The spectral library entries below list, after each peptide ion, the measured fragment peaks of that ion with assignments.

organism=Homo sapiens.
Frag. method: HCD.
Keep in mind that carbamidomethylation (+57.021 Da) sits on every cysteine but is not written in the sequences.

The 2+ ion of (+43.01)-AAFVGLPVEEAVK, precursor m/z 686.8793
```
110.052/4.2
110.071/7.9
115.050/35.3 "b1"
118.014/4.6
120.081/100.0 "F immonium"
129.102/10.8 "y1-H2O"
132.071/4.5
136.076/6.0
136.123/4.4
147.113/8.2 "y1"
152.601/4.3
158.093/8.8 "a2"
166.653/7.8
169.134/13.6 "int(PV-CO)"
186.087/97.8 "b2"
197.128/7.7 "int(PV)"
219.114/6.8 "int(AF)"
219.149/12.6 "int(FV-CO)"
244.230/5.1
247.145/9.4 "int(FV)"
266.869/4.4
304.165/9.9 "int(FVG)"
305.161/31.6 "a3"
317.218/6.9 "y3"
326.172/18.0 "int(PVE)"
330.130/5.7 "int(EEA)"
333.156/84.9 "b3"
335.201/4.5
343.159/4.6
379.198/5.2
389.591/4.5
422.010/5.5
432.224/19.9 "b4"
436.842/4.6
446.260/11.9 "y4"
455.213/16.7 "int(PVEE)"
457.331/4.5
489.246/11.1 "b5"
497.087/4.4
498.258/5.4
526.251/40.7 "int(PVEEA)"
560.989/4.9
575.304/11.4 "y5"
625.319/13.2 "int(PVEEAV)"
696.357/9.7
771.426/78.2 "y7"
783.478/5.1
795.420/9.5
826.805/4.3
827.434/5.6
851.355/5.1
851.890/5.0
884.510/14.7 "y8"
894.420/4.9
941.532/53.1 "y9"
1031.978/5.5
1040.597/18.2 "y10"
1043.537/4.8
1114.488/4.4
1152.415/5.1
1218.586/6.4
1296.257/5.0
1310.964/4.9
1358.789/4.7
```
Match confidence: very high

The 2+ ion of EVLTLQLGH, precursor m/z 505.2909
```
110.072/46.7 "H immonium"
120.081/10.3
129.103/11.4
136.076/12.9
138.092/13.1
142.123/7.8
147.113/3.3
149.045/3.2
152.108/5.9
156.078/93.0 "y1"
156.103/9.5
167.082/3.3
169.134/6.9
175.119/9.9
183.114/76.6
187.145/40.7 "int(LT-CO)"
195.089/15.6 "y2-H2O"
197.130/26.3 "int(LT-H2O)"
201.124/100.0 "a2"
211.108/23.6 "b2-H2O"
213.099/80.8 "y2"
214.156/3.1 "int(LQ-CO)"
215.140/39.6 "int(LT)"
223.109/5.7
224.140/5.1
225.125/5.8
229.119/28.2 "b2"
242.151/18.3 "int(LQ)"
281.053/8.3
283.051/3.1
296.198/7.4
299.064/7.3
299.173/7.5 "int(QLG)"
301.060/7.6
308.172/3.2 "y3-H2O"
324.193/15.1 "b3-H2O"
326.184/63.0 "y3"
343.199/9.7 "int(TLQ)"
391.210/9.3
407.232/51.0
413.229/3.0
425.247/19.4
426.243/5.9
436.232/36.1 "y4-H2O"
437.216/57.7 "y4-NH3"
438.276/6.4
454.242/14.6 "y4"
456.281/3.5 "int(LTLQ)"
492.320/13.8
495.296/3.3
498.319/3.4
513.306/5.9
520.318/8.6
528.271/5.6
532.288/6.2
546.282/8.1
549.316/7.4
567.328/47.2 "y5"
610.305/5.8
650.366/4.9 "y6-H2O"
668.376/39.7 "y6"
678.359/5.1
740.359/11.0
781.456/17.5 "y7"
```
Match confidence: very high